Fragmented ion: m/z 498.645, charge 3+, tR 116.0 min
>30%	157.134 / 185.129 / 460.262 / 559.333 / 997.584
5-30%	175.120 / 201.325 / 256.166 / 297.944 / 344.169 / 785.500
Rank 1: IAALKPDLIVVWR (0.99)
Mods: none | Chemical formula: C72H120N18O16 | Theoretical neutral mass: 1492.9130 Da | Backbone bonds with an ion: 7 of 12 | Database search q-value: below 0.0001 | Protein: Vitamin B12 transporter subunit: periplasmic-binding component of ABC superfamily Cobalamin-binding protein (BtuF) (btuF, Q1LJM1) | Protein positions: 93-105 | Precursor neutral mass: 1492.913 Da
Identified fragments: a2 at 157.13; y1 at 175.12; b2 at 185.13; b3 at 256.17; y2-17 at 344.17; y3 at 460.26; y4 at 559.33; y6 at 785.50; y8 at 997.58

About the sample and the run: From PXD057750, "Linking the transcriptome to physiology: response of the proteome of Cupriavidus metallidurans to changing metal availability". The analysed material came from Cupriavidus metallidurans CH34. Sample details: medium: Tris-buffered mineral salt medium with sodium gluconate. Digestion: trypsin. Recorded with HCD fragmentation (instrument: Orbitrap Exploris 480).